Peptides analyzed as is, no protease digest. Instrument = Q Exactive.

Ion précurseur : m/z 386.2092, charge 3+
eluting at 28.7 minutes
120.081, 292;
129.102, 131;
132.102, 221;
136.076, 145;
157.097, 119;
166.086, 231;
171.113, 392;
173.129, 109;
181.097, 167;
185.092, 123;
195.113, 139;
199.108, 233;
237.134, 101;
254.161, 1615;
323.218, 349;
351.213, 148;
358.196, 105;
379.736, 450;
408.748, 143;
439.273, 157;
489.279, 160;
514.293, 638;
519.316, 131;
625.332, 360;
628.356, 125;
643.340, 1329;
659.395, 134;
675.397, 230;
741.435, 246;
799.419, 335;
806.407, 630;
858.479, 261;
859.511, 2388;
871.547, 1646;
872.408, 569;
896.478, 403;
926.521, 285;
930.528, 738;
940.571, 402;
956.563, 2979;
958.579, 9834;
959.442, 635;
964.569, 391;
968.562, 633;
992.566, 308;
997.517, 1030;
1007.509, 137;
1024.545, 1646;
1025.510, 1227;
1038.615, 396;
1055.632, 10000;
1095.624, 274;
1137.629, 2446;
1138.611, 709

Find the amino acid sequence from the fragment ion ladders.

With m/z 386.2092 and charge 3+, the precursor has a neutral mass of 1155.606 Da.

y ladder as read from the C-terminus, with water plus a proton (19.018) as the base:
y1 132.102: +113.084 = L/I
y3 358.196: +226.094 = a gap that may be E + P (this step gives no order)
y4 514.293: +156.097 = R
y5 643.340: +129.047 = E
y6 806.407: +163.067 = Y
Delta mass, final y ion to intact peptide (MH+): 350.21 = a stretch that the mass alone does not identify

b ladder, read from the N-terminal end, beginning with a proton (1.007):
b2 254.161: +253.154 = a gap that may be P + R (this step gives no order)
b3 351.213: +97.052 = P
b? 799.419: +448.206 = a stretch that the mass alone does not identify
b? 896.478: +97.059 = P
b? 1025.510: +129.032 = E
What remains between the final b ion and the whole peptide (MH+, less water)? 113.09 = L/I

So far the sequence reads [253.154 Da]PYERPEL, with masses in place of the unread parts. Mass does not tell L from I, so L stands for either.

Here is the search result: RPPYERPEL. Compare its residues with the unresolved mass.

RP weighs 253.154, for the gap of 253.154.
Peptide mass: 1155.604 Da (calculated).

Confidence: 0.99
Marked peaks:
132.102 → y1
136.076 → imm(Y)
237.134 → b2-NH3
254.161 → b2
323.218 → a3
351.213 → b3
358.196 → y3
514.293 → y4
625.332 → y5-H2O
643.340 → y5
799.419 → b6
806.407 → y6
896.478 → b7
997.517 → a8
1007.509 → b8-H2O
1025.510 → b8